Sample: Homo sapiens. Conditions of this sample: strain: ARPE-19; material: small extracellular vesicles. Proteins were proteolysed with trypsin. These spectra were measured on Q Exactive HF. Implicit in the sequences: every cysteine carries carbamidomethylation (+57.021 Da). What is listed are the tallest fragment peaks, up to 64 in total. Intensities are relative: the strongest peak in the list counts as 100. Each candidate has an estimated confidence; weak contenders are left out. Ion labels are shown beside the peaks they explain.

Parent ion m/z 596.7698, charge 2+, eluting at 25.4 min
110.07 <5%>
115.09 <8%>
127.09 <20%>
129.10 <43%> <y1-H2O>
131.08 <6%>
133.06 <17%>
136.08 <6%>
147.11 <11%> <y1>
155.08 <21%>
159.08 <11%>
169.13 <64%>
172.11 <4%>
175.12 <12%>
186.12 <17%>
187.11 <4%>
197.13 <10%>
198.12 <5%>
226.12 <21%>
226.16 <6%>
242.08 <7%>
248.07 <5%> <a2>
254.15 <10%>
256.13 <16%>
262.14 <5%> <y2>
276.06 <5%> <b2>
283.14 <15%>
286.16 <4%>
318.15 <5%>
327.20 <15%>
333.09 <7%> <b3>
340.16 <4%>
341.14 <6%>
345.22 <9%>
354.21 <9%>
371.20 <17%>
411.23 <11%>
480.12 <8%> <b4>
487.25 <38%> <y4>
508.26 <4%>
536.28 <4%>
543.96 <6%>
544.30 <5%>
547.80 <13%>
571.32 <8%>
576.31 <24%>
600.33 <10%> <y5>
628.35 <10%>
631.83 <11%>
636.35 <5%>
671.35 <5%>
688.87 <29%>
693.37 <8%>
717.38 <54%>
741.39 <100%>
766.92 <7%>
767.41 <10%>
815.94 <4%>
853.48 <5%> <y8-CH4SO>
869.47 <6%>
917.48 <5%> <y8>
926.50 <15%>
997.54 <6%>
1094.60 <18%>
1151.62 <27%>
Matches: {"DCGM(ox)ILPQDK": "very likely"}
Formula: C48H81N13O18S2
Mass error: -1.1 ppm
Bonds covered: 7 of 9
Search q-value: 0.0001
From protein: Polyamine-transporting ATPase 13A3 (ATP13A3, Q9H7F0)
Protein positions: 761-770
Taxon: Homo sapiens
Precursor neutral mass: 1191.525 Da